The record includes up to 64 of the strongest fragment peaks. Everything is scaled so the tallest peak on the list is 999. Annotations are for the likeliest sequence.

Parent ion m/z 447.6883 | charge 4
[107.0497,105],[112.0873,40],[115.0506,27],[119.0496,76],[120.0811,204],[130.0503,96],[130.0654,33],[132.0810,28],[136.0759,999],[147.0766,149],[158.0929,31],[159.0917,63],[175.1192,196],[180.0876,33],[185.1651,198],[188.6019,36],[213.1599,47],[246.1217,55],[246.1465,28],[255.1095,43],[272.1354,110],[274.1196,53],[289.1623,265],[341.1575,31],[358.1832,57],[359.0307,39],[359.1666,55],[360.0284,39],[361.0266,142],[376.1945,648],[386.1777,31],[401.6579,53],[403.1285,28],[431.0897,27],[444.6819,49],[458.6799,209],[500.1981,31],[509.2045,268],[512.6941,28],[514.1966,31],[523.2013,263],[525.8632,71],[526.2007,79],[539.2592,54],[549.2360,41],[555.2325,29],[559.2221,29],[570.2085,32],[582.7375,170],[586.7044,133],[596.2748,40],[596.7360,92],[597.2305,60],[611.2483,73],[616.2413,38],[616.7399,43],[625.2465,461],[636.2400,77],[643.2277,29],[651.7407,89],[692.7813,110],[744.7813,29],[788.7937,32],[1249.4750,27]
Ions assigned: 175.1192 [y1 +R] | 289.1623 [y2 +N] | 376.1945 [y3 +S] | 188.6019 [y3 2+] | 539.2592 [y4 +Y] | 596.2748 [y5 +G] | 570.2085 [y9 2+] | 651.7407 [y10 2+ +Y] | 744.7813 [y11 2+ +W] | 213.1599 [b2 +LV] | 1249.4750 [b10] | 158.0929 [y1-NH3] | 272.1354 [y2-NH3] | 358.1832 [y3-H2O] | 359.1666 [y3-NH3] | 180.0876 [y3-NH3 2+] | 643.2277 [y10-NH3 2+] | 185.1651 [a2] | 246.1217 [internal SW-CO] | 274.1196 [internal SW] | 431.0897 [internal YD[Cation:Ca]N] | 112.0873 [immonium R-NH3] | 120.0811 [immonium F] | 136.0759 [immonium Y] | 159.0917 [immonium W]
Matches:
  LVSWYDNEFGYSNR with a calcium ion in place of two protons (+37.947 Da) (unlocalised)	fairly high, 90%
Measured neutral mass: 1786.724 Da

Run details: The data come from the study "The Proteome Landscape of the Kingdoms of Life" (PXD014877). Sample conditions: organism: Gallus gallus; fraction: high-pH fraction 7. Protein digestion was performed with trypsin. The peptide ions were fragmented by HCD; the mass spectrometer was Q Exactive.